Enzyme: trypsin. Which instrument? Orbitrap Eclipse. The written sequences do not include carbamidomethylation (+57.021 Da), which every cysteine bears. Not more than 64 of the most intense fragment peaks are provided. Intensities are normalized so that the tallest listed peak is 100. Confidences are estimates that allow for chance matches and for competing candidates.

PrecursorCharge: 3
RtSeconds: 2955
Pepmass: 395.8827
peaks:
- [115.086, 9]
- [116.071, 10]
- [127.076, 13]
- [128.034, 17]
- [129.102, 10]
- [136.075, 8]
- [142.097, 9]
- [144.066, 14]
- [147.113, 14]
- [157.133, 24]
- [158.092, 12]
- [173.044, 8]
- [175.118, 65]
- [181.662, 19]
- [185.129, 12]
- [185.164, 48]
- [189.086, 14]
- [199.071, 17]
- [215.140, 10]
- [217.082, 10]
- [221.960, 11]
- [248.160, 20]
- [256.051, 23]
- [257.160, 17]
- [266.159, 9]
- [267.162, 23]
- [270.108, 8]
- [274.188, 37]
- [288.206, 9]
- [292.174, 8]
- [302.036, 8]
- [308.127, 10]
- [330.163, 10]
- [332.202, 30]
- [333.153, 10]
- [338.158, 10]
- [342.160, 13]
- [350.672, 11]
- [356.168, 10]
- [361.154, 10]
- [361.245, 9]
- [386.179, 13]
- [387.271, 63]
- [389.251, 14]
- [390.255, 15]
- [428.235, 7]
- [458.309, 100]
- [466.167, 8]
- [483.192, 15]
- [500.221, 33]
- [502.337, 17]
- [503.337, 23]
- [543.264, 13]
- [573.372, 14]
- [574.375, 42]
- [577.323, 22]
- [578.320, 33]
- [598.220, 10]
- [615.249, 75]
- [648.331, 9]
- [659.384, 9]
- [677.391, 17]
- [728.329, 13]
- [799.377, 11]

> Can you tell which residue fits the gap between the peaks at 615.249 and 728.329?
A residue mass of 113.084, that of leucine or isoleucine (L/I), matches the observed gap of 113.080.

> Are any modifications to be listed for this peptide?
No, there is none to report.

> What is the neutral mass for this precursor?
Neutral mass = 3 × (m/z − 1.00728) = 1184.626 Da.

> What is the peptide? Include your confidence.
DNRNDLAIVR
P(correct): 99%

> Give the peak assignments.
458.31,y4
615.25,b5
175.12,y1
387.27,y3
274.19,y2
500.22,b4
257.16,y2-NH3
483.19,b4-NH3
728.33,b6
386.18,b3
158.09,y1-NH3
799.38,b7
308.13,b5^2
598.22,b5-NH3

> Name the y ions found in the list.
y1, y2, y3 and y4.

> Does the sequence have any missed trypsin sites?
No cut occurred after R3, so the count is 1.

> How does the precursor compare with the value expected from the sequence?
m/z calculated: 395.8827. Resulting error: +0.1 ppm.

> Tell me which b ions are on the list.
b3, b4, b5, b6 and b7.